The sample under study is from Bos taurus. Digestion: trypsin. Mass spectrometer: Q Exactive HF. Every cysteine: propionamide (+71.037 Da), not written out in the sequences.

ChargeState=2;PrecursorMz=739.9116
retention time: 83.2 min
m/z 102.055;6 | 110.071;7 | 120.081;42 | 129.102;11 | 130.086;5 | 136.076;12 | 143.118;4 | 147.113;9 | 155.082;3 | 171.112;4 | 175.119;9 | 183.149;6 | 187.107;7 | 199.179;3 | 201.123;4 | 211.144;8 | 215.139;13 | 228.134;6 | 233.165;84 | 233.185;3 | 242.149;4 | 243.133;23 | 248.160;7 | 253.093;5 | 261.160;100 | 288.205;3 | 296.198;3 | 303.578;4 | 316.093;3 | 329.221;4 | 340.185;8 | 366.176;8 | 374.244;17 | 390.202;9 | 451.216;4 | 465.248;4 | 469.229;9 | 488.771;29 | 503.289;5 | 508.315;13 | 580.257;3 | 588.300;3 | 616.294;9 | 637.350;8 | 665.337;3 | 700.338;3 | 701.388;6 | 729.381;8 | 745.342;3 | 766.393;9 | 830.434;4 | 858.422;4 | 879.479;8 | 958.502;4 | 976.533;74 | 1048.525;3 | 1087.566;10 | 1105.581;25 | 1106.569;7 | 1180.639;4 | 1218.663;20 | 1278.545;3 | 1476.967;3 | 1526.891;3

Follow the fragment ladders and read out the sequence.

From precursor m/z 739.9116 and charge 2+, the neutral mass comes to 1477.809 Da.

y ions: C-terminus first, starting mass water plus a proton (19.018):
y1 147.113: +128.095 = K
y2 248.160: +101.047 = T
y4 508.315: +260.155 = tentatively F + L/I, order unknown
y5 637.350: +129.035 = E
y6 766.393: +129.043 = E
y7 879.479: +113.086 = L/I
y8 976.533: +97.054 = P
y9 1105.581: +129.048 = E
y10 1218.663: +113.082 = L/I
Subtract the last y ion from the whole peptide (MH+): 260.15 = tentatively F + L/I, order unknown

With a proton (1.007) as the starting point, the b ladder from the N-terminus reads:
b2 261.160: +260.153 = tentatively F + L/I, order unknown
b3 374.244: +113.084 = L/I
b4 503.289: +129.045 = E

Partial sequence: (260.153 Da)LEPLEE(260.155 Da)TK. I and L are not distinguished.

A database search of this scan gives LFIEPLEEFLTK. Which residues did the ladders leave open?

260.153 = LF (calculated 260.152)
260.155 = FL (calculated 260.152)
Whole peptide: calculated 1477.807 Da, measured 1477.809.

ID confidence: 99%
Peak assignments: 102.055 is immonium E; 120.081 is immonium F; 129.102 is y(1)-H2O+; 130.086 is y(1)-NH3+; 147.113 is y(1)+; 183.149 is internal PL-CO; 211.144 is internal PL; 215.139 is internal LT; 233.165 is a(2)+; 243.133 is internal IE; 248.160 is y(2)+; 261.160 is b(2)+; 340.185 is internal IEP; 374.244 is b(3)+; 390.202 is internal FIE; 469.229 is internal EPLE; 488.771 is y(8)++; 503.289 is b(4)+; 508.315 is y(4)+; 616.294 is internal PLEEF; 637.350 is y(5)+; 729.381 is internal PLEEFL; 766.393 is y(6)+; 879.479 is y(7)+; 976.533 is y(8)+; 1087.566 is y(9)-H2O+; 1105.581 is y(9)+; 1218.663 is y(10)+